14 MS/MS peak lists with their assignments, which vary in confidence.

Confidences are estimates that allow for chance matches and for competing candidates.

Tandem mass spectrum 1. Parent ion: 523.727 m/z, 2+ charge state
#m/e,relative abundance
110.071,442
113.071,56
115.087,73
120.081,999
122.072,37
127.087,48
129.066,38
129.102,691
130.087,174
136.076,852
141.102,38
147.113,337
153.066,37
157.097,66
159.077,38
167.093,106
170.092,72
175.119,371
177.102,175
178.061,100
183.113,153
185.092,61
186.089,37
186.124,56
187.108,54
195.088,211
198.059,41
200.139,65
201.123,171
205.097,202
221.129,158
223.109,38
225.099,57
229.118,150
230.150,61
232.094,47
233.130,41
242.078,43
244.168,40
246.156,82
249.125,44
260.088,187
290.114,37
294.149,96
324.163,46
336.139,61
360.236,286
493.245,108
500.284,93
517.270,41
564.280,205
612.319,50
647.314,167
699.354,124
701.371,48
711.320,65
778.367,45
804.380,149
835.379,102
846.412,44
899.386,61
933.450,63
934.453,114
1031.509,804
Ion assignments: y1+ +K 147.113 | y4+ +SQM 493.245 | y5+ +A 564.280 | y6+ +M(+15.99) 711.320 | y8+ +GM 899.386 | b2+ +FG 205.097 | b3+ +M 336.139 | y1-H2O+ 129.102 | y1-NH3+ 130.087 | y8-CH4SO+ 835.379 | a2+ 177.102 | Imm-F 120.081
Assignment: FGMM(+15.99)ASQMK
Est. probability: 98%

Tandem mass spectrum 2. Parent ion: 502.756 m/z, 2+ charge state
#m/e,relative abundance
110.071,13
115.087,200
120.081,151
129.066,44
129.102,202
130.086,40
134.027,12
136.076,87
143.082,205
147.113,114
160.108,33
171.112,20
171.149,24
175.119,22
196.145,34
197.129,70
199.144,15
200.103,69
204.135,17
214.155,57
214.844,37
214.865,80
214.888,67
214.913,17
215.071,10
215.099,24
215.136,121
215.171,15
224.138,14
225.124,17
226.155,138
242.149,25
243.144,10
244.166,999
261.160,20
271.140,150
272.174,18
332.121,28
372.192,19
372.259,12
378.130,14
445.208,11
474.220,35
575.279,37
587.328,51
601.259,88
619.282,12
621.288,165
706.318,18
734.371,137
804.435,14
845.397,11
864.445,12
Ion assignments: y1+ +K 147.113 | y2+ +P 244.166 | y4+ +S(+27.99)D 474.220 | y5+ +F 621.288 | y6+ +I 734.371 | b2+ +AA 143.082 | b3+ +Q 271.140 | y1-H2O+ 129.102 | y1-NH3+ 130.086 | y2-H2O+ 226.155 | y7-NH3+ 845.397 | a2+ 115.087 | a3+ 243.144 | internal AQ 200.103 | internal QI-CO 214.155 | internal QI 242.149 | internal IF 261.160 | internal FS(+27.99)D 378.130 | Imm-F 120.081
Assignment: AAQIFS(+27.99)DPK
Est. probability: 90%

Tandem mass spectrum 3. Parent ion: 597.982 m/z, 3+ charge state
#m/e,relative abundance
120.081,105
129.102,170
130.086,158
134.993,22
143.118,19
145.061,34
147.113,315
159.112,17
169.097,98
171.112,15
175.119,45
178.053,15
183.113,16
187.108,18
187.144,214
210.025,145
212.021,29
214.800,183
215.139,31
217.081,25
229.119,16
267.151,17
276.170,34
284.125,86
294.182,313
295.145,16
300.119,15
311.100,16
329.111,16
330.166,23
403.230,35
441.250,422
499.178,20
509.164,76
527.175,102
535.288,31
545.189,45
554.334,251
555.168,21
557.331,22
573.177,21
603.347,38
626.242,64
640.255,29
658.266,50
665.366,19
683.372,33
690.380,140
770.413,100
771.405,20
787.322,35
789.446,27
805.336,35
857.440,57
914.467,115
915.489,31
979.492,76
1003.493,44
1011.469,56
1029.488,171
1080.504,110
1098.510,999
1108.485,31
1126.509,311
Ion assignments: y1+ +R 175.119 | y3+ +VE 403.230 | y5+ +SL 603.347 | y6+ +S 690.380 | y7+ +V 789.446 | b5+ 557.331 | b9+ 1003.493
Assignment: KTDLVSETEVSSLVER
Est. probability: 90%

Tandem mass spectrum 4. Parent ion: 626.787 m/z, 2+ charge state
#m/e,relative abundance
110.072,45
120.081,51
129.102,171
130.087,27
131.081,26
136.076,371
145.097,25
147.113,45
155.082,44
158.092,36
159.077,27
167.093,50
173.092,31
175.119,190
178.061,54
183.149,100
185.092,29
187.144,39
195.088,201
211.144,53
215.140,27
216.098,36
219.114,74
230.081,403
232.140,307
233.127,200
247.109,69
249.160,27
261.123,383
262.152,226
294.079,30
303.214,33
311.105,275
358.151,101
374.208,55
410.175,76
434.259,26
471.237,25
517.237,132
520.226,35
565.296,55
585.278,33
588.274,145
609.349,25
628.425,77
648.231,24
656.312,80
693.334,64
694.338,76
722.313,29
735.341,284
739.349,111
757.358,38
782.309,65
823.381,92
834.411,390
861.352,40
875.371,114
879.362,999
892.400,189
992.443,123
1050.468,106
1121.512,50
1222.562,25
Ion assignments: y1+ +R 175.119 | y2+ +G 232.140 | y7+ 782.309 | y8+ +P 879.362 | y9+ +I 992.443 | b2+ +YP 261.123 | b3+ +I 374.208 | y1-NH3+ 158.092 | y8-H2O+ 861.352 | a2+ 233.127 | internal PSSTC(+57.02)N(+0.98) 648.231 | Imm-Y 136.076
Assignment: YPIPSSTC(+57.02)N(+0.98)GR
Est. probability: 95%

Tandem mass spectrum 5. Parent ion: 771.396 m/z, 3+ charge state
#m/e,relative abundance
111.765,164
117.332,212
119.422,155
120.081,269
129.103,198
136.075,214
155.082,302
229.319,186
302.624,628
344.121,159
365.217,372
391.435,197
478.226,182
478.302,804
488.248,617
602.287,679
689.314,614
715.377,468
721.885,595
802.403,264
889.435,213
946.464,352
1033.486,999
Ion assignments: y4+ 488.248 | y5+ +N 602.287 | y6+ +I 715.377 | y7+ +S 802.403 | y8+ +S 889.435 | y9+ +G 946.464 | y10+ +S 1033.486 | b2+ +GP 155.082 | b4+ +PI 365.217 | b5+ +L 478.302 | internal PEAYLD 689.314 | Imm-Y 136.075
Assignment: GPPILPEAYLDISGSSINPSER
Est. probability: 90%

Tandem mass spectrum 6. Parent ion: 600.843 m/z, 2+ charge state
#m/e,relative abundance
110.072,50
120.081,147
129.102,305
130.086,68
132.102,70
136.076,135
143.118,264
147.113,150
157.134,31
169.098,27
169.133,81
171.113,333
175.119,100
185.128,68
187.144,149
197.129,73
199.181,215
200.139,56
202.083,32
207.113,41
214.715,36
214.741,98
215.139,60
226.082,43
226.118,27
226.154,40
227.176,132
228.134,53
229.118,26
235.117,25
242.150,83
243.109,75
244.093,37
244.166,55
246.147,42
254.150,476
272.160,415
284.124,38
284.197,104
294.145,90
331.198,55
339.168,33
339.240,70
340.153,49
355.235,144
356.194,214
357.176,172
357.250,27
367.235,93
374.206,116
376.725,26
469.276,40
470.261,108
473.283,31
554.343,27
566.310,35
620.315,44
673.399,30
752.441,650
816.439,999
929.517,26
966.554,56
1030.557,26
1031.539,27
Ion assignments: y1+ +R 175.119 | y4+ +AK(+27.99)A 473.283 | y5+ +M(+15.99) 620.315 | y7+ +PV 816.439 | y8+ +I 929.517 | b2+ +AV 171.113 | b3+ +T 272.160 | y7-CH4SO+ 752.441 | b3-H2O+ 254.150 | b4-H2O+ 367.235 | a2+ 143.118 | a3+ 244.166
Assignment: AVTIPVM(+15.99)AK(+27.99)AR
Est. probability: 90%

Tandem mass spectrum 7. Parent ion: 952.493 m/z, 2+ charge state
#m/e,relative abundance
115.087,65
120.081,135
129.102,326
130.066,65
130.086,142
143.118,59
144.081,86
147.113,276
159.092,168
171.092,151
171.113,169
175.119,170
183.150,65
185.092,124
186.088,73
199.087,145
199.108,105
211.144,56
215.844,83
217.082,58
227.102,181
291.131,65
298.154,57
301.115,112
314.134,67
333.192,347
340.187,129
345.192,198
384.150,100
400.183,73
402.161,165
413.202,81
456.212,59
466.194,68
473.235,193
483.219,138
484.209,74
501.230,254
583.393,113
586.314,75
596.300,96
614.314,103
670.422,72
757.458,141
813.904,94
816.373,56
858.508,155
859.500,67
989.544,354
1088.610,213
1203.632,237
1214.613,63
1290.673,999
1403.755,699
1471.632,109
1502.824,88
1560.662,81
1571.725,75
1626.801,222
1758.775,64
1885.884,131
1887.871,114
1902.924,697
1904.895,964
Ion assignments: y1+ +R 175.119 | y5+ 583.393 | y6+ +S 670.422 | y7+ +S 757.458 | y8+ +T 858.508 | y9+ +M 989.544 | y10+ +V 1088.610 | y11+ +D 1203.632 | y12+ +S 1290.673 | y13+ +I 1403.755 | y14+ +V 1502.824 | b2+ +TN(+0.98) 217.082 | b4+ +GQ 402.161 | b5+ +V 501.230 | b6+ +I 614.314 | b8+ +SD 816.373 | b4-H2O+ 384.150 | b5-H2O+ 483.219 | b6-H2O+ 596.300 | a5+ 473.235 | internal N(+0.98)GQ 301.115 | internal N(+0.98)GQV 400.183
Assignment: TN(+0.98)GQVISDVMTSSPLVVR
Est. probability: 99%

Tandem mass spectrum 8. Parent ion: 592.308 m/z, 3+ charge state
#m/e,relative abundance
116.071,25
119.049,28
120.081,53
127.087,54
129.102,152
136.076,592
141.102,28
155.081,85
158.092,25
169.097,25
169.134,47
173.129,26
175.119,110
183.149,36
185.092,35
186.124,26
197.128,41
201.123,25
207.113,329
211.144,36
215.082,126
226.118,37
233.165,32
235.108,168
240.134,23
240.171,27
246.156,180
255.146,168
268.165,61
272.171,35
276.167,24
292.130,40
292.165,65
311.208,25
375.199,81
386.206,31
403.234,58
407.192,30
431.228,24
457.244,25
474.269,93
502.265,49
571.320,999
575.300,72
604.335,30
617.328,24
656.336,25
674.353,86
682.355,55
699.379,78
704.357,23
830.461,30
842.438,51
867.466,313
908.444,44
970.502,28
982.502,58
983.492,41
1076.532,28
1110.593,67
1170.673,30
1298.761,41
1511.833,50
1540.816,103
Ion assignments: y1+ +R 175.119 | y2+ +A 246.156 | y3+ +E 375.199 | y4+ +V 474.269 | y5+ +P 571.320 | y6+ +Q 699.379 | y8+ +PA 867.466 | y9+ +D 982.502 | y10+ +K 1110.593 | y14+ 1540.816 | b2+ +YA 235.108 | b3+ +G 292.130 | b5+ +PL 502.265 | b8+ +YKD 908.444 | b10+ +PA 1076.532 | y1-NH3+ 158.092 | y4-NH3+ 457.244 | y6-NH3+ 682.355 | a2+ 207.113 | internal GP-CO 127.087 | internal PA-CO 141.102 | internal GP 155.081 | internal PA 169.097 | internal PV-CO 169.134 | internal PL-CO 183.149 | internal PV 197.128 | internal PL 211.144 | internal QP 226.118 | internal GPL 268.165 | internal YK 292.165 | internal YKD 407.192 | internal GPLY 431.228 | internal PLYKD 617.328 | Imm-Y 136.076
Assignment: YAGPLYKDPAQPVEAR
Est. probability: 99%

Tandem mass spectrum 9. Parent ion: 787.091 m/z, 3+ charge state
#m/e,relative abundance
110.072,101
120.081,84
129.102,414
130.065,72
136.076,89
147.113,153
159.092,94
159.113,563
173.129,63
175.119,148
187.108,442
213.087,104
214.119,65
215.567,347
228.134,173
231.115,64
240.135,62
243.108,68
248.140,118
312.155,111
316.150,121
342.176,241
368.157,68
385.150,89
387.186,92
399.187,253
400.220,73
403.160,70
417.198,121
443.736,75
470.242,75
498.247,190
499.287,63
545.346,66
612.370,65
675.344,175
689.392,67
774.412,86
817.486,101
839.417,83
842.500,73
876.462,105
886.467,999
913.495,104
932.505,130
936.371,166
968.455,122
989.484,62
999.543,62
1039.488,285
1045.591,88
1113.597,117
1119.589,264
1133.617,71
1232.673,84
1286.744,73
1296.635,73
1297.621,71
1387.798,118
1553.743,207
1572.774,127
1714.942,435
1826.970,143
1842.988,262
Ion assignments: y1+ +R 175.119 | y4+ +LKE 545.346 | y7+ +PED 886.467 | y7++ 443.736 | y8+ +L 999.543 | y9+ +N 1113.597 | b4+ 400.220 | b5+ +V 499.287 | b6+ +L 612.370 | b9-NH3++ 470.242 | Imm-W 159.092
Assignment: AAKEVLGWTSTTNLPEDLKER picked at isotope +1
Est. probability: 90%

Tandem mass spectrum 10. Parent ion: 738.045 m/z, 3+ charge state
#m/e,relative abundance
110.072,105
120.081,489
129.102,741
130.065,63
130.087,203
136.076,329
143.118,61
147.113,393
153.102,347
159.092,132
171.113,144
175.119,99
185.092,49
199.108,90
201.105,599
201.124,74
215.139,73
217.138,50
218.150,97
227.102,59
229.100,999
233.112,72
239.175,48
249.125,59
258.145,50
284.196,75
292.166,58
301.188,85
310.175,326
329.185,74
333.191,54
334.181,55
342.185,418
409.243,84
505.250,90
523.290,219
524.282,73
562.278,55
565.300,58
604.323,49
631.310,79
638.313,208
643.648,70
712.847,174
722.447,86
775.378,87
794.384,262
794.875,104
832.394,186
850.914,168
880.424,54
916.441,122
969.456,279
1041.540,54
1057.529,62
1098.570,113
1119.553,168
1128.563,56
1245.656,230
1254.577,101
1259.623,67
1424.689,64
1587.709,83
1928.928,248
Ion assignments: y1+ +K 147.113 | y2+ +Y 310.175 | y3+ +V 409.243 | y4+ +N 523.290 | y5+ +N(+0.98) 638.313 | y6+ +H 775.378 | y7+ +G 832.394 | y8+ +H 969.456 | y11+ +DAV 1254.577 | y13+ +GI 1424.689 | y13++ 712.847 | y14++ +Y 794.384 | y15++ +I 850.914 | y16++ +M 916.441 | y17+ +P 1928.928 | y17+++ 643.648 | b2+ +LG 171.113 | b3+ +I 284.196 | y1-H2O+ 129.102 | y1-NH3+ 130.087 | y2-H2O+ 292.166 | b2-H2O+ 153.102 | a2+ 143.118 | internal PM-CO 201.105 | internal PM 229.100 | internal IPM 342.185 | internal PMIY 505.250 | Imm-H 110.072 | Imm-Y 136.076
Assignment: LGIPMIYGIDAVHGHN(+0.98)NVYK
Est. probability: 90%
Other candidates: LGIPMIYGIDAVHGHNN(+0.98)VYK (confidence 5%)
The doubt is over which residue is modified.

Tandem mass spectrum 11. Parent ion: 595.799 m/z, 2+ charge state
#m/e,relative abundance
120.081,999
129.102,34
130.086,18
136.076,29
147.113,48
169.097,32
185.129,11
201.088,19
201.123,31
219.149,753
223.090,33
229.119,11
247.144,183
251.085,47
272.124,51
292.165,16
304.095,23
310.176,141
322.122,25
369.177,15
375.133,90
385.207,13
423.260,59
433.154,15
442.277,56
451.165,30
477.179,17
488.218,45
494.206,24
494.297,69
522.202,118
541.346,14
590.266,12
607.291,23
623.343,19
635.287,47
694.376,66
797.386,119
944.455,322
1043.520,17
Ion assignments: y1+ +K 147.113 | y2+ +Y 310.176 | y3+ +I 423.260 | y4+ +A 494.297 | y5+ +E 623.343 | y6+ +A 694.376 | y7+ +C 797.386 | y8+ +F 944.455 | y9+ +V 1043.520 | b2+ +FV 247.144 | y1-H2O+ 129.102 | y1-NH3+ 130.086 | y2-H2O+ 292.165 | a2+ 219.149 | internal AI 185.129 | internal AE 201.088 | internal FC-CO 223.090 | internal FC 251.085 | internal AEA 272.124 | internal CAE 304.095 | internal FCA 322.122 | internal CAEA 375.133 | internal AEAI 385.207 | internal FCAE 451.165 | Imm-F 120.081 | Imm-Y 136.076
Assignment: FVFCAEAIYK
Est. probability: 99%

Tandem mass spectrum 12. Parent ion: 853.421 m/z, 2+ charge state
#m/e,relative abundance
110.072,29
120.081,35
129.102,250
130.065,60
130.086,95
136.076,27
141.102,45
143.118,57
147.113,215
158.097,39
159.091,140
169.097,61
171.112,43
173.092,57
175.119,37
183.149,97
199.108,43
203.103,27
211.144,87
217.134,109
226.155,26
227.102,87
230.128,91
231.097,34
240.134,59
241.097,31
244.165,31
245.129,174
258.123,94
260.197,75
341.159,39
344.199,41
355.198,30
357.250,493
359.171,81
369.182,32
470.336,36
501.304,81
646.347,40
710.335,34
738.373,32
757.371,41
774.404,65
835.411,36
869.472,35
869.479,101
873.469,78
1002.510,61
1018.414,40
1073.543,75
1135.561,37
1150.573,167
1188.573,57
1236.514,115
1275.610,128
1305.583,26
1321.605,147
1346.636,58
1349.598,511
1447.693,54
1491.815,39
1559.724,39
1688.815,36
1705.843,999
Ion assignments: y1+ +K 147.113 | y2+ +L 260.197 | y3+ +P 357.250 | y4+ +L 470.336 | y13++ 738.373 | b2+ +TE 231.097 | b9+ 1018.414 | b11+ +FA 1236.514 | b12+ +L 1349.598 | b14+ +PL 1559.724 | y1-H2O+ 129.102 | y1-NH3+ 130.086 | a2+ 203.103 | a12+ 1321.605 | p+ 1705.843 | Imm-F 120.081
Assignment: TENSDEARDFALPLK
Est. probability: 75%

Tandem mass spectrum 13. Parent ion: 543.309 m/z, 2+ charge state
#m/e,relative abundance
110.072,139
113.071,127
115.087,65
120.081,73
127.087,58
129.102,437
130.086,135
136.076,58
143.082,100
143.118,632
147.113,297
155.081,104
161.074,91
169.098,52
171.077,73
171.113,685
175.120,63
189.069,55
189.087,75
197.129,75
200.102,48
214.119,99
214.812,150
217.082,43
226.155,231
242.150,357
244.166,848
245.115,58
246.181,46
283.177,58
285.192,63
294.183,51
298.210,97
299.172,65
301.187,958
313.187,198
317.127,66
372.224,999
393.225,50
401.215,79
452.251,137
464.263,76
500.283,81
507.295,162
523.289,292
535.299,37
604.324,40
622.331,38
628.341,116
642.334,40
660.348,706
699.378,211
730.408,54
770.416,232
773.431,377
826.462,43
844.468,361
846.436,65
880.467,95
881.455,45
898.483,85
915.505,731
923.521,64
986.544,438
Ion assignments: y1+ +K 147.113 | y2+ +P 244.166 | y3+ +S(-18.01) 313.187 | y8+ 915.505 | b2+ +GL 171.113 | b6+ 660.348 | b7+ +L 773.431 | y1-H2O+ 129.102 | y1-NH3+ 130.086 | y2-H2O+ 226.155 | y8-NH3+ 898.483 | b6-H2O+ 642.334 | a2+ 143.118
Assignment: GLM(+15.99)SRVLS(-18.01)PK
Est. probability: 90%

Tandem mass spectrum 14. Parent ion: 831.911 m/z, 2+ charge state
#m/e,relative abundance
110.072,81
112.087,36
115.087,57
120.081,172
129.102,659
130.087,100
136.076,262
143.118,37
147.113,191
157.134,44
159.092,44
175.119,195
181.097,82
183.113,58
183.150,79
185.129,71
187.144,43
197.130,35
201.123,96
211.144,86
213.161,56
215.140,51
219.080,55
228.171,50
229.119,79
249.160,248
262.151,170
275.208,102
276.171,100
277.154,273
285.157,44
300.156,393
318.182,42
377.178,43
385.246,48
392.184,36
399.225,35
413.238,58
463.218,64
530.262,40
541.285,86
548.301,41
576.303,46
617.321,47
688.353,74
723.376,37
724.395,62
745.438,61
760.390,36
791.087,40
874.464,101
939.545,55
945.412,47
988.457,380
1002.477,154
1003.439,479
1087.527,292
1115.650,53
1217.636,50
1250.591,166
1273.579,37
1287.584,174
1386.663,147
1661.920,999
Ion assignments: y1+ +R 175.119 | y2+ +S 262.151 | y3+ +D 377.178 | y8+ 1003.439 | y11+ +GNL 1287.584 | y12+ +V 1386.663 | b2+ +IY 277.154 | b5-NH3+ 530.262 | a2+ 249.160 | internal GNL 285.157 | Imm-R-NH3 112.087 | Imm-Y 136.076 | Imm-W 159.092
Assignment: IYVGNLPWQ(+0.98)VDDSR
Est. probability: 60%
Other candidates: IYVGN(+0.98)LPWQVDDSR (confidence 10%)
The doubt is over which residue is modified.

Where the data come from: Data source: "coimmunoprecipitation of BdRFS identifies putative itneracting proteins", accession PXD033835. The sample material stems from Brachypodium distachyon. Proteolytic enzyme: trypsin. Tandem mass spectra were obtained on Q Exactive HF. The peak lists were processed by MaxQuant, which moves fragments of known charge to their 1+ m/z.